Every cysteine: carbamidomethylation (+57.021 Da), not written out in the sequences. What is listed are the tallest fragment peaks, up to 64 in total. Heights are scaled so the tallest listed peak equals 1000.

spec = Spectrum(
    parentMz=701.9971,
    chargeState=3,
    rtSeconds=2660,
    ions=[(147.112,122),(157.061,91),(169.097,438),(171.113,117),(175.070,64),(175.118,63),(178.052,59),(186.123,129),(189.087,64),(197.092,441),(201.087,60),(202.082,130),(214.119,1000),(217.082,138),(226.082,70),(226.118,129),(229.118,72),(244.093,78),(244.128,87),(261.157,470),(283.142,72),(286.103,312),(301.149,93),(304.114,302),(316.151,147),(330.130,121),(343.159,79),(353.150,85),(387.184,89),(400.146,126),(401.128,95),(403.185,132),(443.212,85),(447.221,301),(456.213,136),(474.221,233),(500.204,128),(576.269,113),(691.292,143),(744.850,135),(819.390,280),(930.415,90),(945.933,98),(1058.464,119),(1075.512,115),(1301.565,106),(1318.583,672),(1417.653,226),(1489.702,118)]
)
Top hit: VNSSEVAVNEQQKDEGENK, probability 99%
Mods: none
Matched intensity: 81%
Cleavages seen: 13 of 18
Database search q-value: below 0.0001
Residues whose order the peaks leave open: V1-N2, S4-V6, N9-E10, G16-E17
Peaks accounted for:
- y(1), 147.112
- int SS-H2O, 157.061
- int VA, 171.113
- int SS, 175.070
- a(2), 186.123
- int SE-CO, 189.087
- b(2)-NH3, 197.092
- int NS, 202.082
- b(2), 214.119
- int SE, 217.082
- int NE-H2O, 226.082
- int EV, 229.118
- int NE, 244.093
- y(2)-NH3, 244.128
- y(2), 261.157
- b(3)-H2O, 283.142
- int SSE-H2O, 286.103
- b(3), 301.149
- int SSE, 304.114
- int SEV, 316.151
- int VNE, 343.159
- int SSEV, 403.185
- y(4), 447.221
- y(8)^2, 474.221
- b(5)-NH3, 500.204
- y(5), 576.269
- y(6), 691.292
- y(13)^2, 744.850
- y(7), 819.390
- y(8)-NH3, 930.415
- y(17)^2, 945.933
- y(9)-NH3, 1058.464
- y(9), 1075.512
- y(11)-NH3, 1301.565
- y(11), 1318.583
- y(12), 1417.653

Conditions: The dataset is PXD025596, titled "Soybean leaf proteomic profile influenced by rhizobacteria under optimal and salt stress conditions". The sample analysed here came from Glycine max. The protein sample was treated with trypsin for digestion. Analysis was carried out on Q Exactive HF.